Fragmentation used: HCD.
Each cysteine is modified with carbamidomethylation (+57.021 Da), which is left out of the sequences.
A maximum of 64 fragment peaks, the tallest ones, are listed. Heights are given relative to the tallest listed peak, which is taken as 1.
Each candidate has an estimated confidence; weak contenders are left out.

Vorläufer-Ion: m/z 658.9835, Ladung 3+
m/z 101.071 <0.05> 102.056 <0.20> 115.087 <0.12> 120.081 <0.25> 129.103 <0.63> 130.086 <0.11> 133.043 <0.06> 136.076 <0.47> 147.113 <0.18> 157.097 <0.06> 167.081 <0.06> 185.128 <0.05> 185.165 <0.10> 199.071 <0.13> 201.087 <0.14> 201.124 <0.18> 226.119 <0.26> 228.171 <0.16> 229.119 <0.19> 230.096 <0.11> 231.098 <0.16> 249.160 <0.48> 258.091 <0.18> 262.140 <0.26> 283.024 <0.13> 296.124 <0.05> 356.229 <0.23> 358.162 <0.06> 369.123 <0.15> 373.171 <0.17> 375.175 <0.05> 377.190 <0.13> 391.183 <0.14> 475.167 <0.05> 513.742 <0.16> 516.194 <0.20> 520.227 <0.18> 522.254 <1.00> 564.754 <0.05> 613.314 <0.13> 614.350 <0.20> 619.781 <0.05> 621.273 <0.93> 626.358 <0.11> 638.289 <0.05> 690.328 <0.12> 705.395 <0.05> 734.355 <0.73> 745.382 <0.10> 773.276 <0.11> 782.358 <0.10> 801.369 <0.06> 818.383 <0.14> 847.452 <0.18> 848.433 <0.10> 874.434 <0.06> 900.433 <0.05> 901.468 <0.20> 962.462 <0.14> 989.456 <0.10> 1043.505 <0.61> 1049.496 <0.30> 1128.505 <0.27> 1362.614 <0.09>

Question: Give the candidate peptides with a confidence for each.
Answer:
  VKQPCPSESDIITEEDK (prob. 99%)

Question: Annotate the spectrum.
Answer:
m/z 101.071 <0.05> [Q immonium] 102.056 <0.20> [E immonium] 115.087 <0.12> [unassigned] 120.081 <0.25> [unassigned] 129.103 <0.63> [y1-H2O] 130.086 <0.11> [y1-NH3] 133.043 <0.06> [C(cam) immonium] 136.076 <0.47> [unassigned] 147.113 <0.18> [y1] 157.097 <0.06> [unassigned] 167.081 <0.06> [unassigned] 185.128 <0.05> [unassigned] 185.165 <0.10> [unassigned] 199.071 <0.13> [unassigned] 201.087 <0.14> [unassigned] 201.124 <0.18> [unassigned] 226.119 <0.26> [unassigned] 228.171 <0.16> [b2] 229.119 <0.19> [unassigned] 230.096 <0.11> [unassigned] 231.098 <0.16> [unassigned] 249.160 <0.48> [unassigned] 258.091 <0.18> [unassigned] 262.140 <0.26> [y2] 283.024 <0.13> [unassigned] 296.124 <0.05> [unassigned] 356.229 <0.23> [b3] 358.162 <0.06> [unassigned] 369.123 <0.15> [unassigned] 373.171 <0.17> [y3-H2O] 375.175 <0.05> [unassigned] 377.190 <0.13> [unassigned] 391.183 <0.14> [y3] 475.167 <0.05> [internal TEED] 513.742 <0.16> [unassigned] 516.194 <0.20> [internal PSESD] 520.227 <0.18> [y4] 522.254 <1.00> [unassigned] 564.754 <0.05> [b10++] 613.314 <0.13> [b5] 614.350 <0.20> [unassigned] 619.781 <0.05> [unassigned] 621.273 <0.93> [y5] 626.358 <0.11> [unassigned] 638.289 <0.05> [unassigned] 690.328 <0.12> [unassigned] 705.395 <0.05> [unassigned] 734.355 <0.73> [y6] 745.382 <0.10> [unassigned] 773.276 <0.11> [unassigned] 782.358 <0.10> [unassigned] 801.369 <0.06> [unassigned] 818.383 <0.14> [unassigned] 847.452 <0.18> [unassigned] 848.433 <0.10> [unassigned] 874.434 <0.06> [unassigned] 900.433 <0.05> [unassigned] 901.468 <0.20> [unassigned] 962.462 <0.14> [y8] 989.456 <0.10> [unassigned] 1043.505 <0.61> [unassigned] 1049.496 <0.30> [y9] 1128.505 <0.27> [b10] 1362.614 <0.09> [unassigned]

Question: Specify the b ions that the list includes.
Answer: b2, b3, b5 and b10.

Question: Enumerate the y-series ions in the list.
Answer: y1, y2, y3, y4, y5, y6, y8 and y9.